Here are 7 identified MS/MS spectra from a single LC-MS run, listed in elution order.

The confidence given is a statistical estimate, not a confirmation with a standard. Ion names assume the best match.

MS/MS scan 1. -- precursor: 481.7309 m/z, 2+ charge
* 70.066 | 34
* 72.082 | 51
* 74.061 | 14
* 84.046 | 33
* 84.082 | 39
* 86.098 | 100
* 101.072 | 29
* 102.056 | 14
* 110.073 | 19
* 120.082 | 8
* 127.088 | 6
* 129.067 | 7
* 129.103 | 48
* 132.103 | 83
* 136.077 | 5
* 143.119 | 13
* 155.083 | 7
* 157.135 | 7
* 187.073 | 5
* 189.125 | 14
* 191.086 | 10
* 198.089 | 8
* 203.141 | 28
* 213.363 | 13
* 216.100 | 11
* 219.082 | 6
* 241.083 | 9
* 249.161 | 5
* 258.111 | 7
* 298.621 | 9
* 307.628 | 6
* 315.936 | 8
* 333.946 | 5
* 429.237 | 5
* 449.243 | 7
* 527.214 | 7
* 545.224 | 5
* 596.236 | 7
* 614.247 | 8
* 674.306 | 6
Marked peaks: y1 +L (132.103) | y2 +A (203.141) | b2 +QE (258.111) | b5 +EGT (545.224) | b2-NH3 (241.083) | b5-H2O (527.214) | b6-H2O (614.247) | a1 (101.072) | imm. T (74.061) | imm. E-H2O (84.046) | imm. L/I (86.098) | imm. E (102.056)
Peptide matches: {"QEEGTSQAL": 0.99}
Modifications: none; Intensity explained: 47%; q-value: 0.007

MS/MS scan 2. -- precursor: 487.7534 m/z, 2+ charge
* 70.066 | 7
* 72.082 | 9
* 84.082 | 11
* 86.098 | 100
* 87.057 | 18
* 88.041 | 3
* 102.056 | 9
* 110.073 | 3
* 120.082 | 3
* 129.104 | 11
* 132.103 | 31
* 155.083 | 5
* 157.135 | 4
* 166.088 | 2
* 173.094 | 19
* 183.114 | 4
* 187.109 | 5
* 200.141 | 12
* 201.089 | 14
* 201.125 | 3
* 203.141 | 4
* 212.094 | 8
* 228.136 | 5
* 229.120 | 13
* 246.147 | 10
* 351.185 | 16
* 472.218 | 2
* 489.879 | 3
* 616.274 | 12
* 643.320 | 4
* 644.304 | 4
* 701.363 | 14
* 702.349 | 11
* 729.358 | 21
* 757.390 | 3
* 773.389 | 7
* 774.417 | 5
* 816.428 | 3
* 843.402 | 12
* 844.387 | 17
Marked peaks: y1 +L (132.103) | y2 +N (246.147) | y7 (774.417) | b2 +AE (201.089) | b4 +DR (472.218) | b6 +SG (616.274) | b7 +I (729.358) | b8 +N (843.402) | y2-H2O (228.136) | y2-NH3 (229.120) | y7-NH3 (757.390) | a2 (173.094) | a7 (701.363) | imm. L/I (86.098) | imm. N (87.057) | imm. D (88.041) | imm. E (102.056)
Peptide matches: {"AEDRSGINL": 0.99}
Modifications: none; Intensity explained: 65%; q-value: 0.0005

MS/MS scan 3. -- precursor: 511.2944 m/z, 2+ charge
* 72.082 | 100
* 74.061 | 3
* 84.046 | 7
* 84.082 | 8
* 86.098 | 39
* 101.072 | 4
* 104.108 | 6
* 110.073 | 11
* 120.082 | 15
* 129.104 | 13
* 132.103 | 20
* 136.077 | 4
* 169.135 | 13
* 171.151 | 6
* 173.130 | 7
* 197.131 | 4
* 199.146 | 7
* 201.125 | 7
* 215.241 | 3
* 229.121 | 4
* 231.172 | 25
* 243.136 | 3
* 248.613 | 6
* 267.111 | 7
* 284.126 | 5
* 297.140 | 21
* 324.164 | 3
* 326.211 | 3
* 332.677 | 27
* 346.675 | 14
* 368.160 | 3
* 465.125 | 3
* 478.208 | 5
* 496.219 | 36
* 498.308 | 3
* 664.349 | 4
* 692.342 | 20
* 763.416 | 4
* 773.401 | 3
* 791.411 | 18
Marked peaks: y1 +L (132.103) | y2 +V (231.172) | b2 +HE (267.111) | b3 +T (368.160) | b4 +Q (496.219) | b4 2+ (248.613) | b5 2+ +P (297.140) | b6 +V (692.342) | b6 2+ (346.675) | b7 +V (791.411) | b4-H2O (478.208) | b7-H2O (773.401) | a6 (664.349) | a7 (763.416) | internal PV-CO (169.135) | internal VV-CO (171.151) | internal PV (197.131) | internal VV (199.146) | imm. V (72.082) | imm. T (74.061) | imm. E-H2O (84.046) | imm. L/I (86.098) | imm. Q (101.072) | imm. H (110.073)
Peptide matches: {"HETQPVVVL": 0.99}
Modifications: none; Intensity explained: 77%; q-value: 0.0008

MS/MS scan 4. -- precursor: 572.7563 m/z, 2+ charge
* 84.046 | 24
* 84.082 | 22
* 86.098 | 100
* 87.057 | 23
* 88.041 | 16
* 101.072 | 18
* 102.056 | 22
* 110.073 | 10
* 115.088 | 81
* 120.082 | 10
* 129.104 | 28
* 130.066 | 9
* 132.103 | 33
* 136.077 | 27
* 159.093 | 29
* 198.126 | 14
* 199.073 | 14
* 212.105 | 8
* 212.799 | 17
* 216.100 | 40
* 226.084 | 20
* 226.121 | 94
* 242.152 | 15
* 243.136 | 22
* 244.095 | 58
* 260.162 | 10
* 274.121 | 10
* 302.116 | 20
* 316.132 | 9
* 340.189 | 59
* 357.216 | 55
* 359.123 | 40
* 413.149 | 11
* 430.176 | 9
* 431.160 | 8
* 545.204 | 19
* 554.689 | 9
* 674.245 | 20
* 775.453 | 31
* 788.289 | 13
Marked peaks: y1 +L (132.103) | y2 +Q (260.162) | y3 +P (357.216) | b2 +NE (244.095) | b3 +D (359.123) | b4 +W (545.204) | b5 +E (674.245) | b6 +N (788.289) | y2-H2O (242.152) | y2-NH3 (243.136) | y3-NH3 (340.189) | b2-H2O (226.084) | a1 (87.057) | a2 (216.100) | internal PQ-CO (198.126) | internal NP (212.105) | internal PQ (226.121) | internal DW-CO (274.121) | internal DW (302.116) | internal WE (316.132) | internal EDW-H2O (413.149) | internal WEN (430.176) | internal EDW (431.160) | imm. E-H2O (84.046) | imm. L/I (86.098) | imm. D (88.041) | imm. Q (101.072) | imm. E (102.056) | imm. W (159.093)
Peptide matches: {"NEDWENPQL": 0.99}
Modifications: none; Intensity explained: 76%; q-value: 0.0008

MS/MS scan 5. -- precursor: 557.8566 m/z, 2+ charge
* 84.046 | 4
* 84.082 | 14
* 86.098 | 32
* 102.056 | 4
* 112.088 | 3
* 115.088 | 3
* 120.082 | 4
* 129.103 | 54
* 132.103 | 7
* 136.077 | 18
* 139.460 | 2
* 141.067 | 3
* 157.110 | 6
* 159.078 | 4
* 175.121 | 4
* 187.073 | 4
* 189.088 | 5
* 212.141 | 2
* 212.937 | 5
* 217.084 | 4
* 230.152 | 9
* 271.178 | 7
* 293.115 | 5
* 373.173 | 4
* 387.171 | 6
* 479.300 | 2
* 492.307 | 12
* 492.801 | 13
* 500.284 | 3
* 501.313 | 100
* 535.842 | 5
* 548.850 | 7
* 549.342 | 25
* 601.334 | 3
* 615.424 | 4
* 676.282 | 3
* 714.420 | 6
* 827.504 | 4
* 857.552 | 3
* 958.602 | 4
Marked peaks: y1 +L (132.103) | y5 (615.424) | y7 +LE (857.552) | y8 +T (958.602) | b4 (500.284) | b5 +T (601.334) | b6 +L (714.420) | b7 +I (827.504) | b8 2+ +R (492.307) | y2-NH3 (271.178) | precursor-H2O 2+ (548.850) | precursor-NH3 2+ (549.342) | imm. E-H2O (84.046) | imm. L/I (86.098) | imm. E (102.056) | imm. R-NH3 (112.088) | b8 2+ M+1 (492.801)
Peptide matches: {"RTLETLIRL": 0.99}
Modifications: none; Intensity explained: 34%; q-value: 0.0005

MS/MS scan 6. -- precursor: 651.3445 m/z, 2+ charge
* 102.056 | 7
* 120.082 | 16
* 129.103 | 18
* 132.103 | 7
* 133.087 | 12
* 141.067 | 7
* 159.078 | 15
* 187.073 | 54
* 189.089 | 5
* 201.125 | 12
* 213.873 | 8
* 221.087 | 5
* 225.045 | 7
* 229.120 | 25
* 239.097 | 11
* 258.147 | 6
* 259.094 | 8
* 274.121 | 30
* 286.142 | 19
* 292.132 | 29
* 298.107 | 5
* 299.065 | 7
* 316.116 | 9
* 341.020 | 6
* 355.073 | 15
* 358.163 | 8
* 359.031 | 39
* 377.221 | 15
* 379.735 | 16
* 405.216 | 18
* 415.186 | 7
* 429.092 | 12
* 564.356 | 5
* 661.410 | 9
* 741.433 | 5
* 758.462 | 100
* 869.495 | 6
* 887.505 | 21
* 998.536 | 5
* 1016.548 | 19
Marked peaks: y1 +L (132.103) | y4 +RYL (564.356) | y5 +P (661.410) | y6 +P (758.462) | y6 2+ (379.735) | y7 +E (887.505) | y8 +E (1016.548) | b2 +GE (187.073) | b3 +V (286.142) | b4 +E (415.186) | y6-NH3 (741.433) | y7-H2O (869.495) | y8-H2O (998.536) | a2 (159.078) | a3 (258.147) | internal EV-CO (201.125) | internal EV (229.120) | internal EE (259.094) | internal EVE (358.163) | imm. E (102.056)
Peptide matches: {"GEVEEPPRYLL": 0.99}
Modifications: none; Intensity explained: 56%; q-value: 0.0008

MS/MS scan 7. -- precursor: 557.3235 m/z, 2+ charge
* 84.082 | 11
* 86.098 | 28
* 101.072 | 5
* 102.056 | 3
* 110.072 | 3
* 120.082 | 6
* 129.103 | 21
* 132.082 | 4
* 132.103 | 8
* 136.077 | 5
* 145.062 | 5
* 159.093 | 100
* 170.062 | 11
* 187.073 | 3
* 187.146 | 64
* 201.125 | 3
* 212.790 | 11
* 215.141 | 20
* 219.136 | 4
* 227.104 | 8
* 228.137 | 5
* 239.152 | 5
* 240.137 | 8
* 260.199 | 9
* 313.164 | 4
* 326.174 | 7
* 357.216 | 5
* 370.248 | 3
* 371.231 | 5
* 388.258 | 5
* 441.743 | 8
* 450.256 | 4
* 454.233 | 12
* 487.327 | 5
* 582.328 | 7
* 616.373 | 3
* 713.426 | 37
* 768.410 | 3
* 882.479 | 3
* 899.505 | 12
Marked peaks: y1 +L (132.103) | y2 +K (260.199) | y3 +Q (388.258) | y4 +V (487.327) | y5 +E (616.373) | y6 +P (713.426) | y6 2+ (357.216) | y7 +W (899.505) | y7 2+ (450.256) | b2 +TL (215.141) | y3-H2O (370.248) | y3-NH3 (371.231) | y7-NH3 (882.479) | y7-NH3 2+ (441.743) | a2 (187.146) | internal PE (227.104) | internal VQ (228.137) | internal PEV (326.174) | internal PEVQ (454.233) | internal PEVQK (582.328) | imm. K-NH3 (84.082) | imm. L/I (86.098) | imm. Q (101.072) | imm. E (102.056) | imm. W (159.093)
Peptide matches: {"TLWPEVQKL": 0.99}
Modifications: none; Intensity explained: 79%; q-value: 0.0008

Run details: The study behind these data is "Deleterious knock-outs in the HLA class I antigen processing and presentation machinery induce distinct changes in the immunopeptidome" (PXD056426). The sample is from Homo sapiens. No protease step here; the peptides were measured undigested. Mass spectrometer: Q Exactive HF. Fragmentation method: HCD.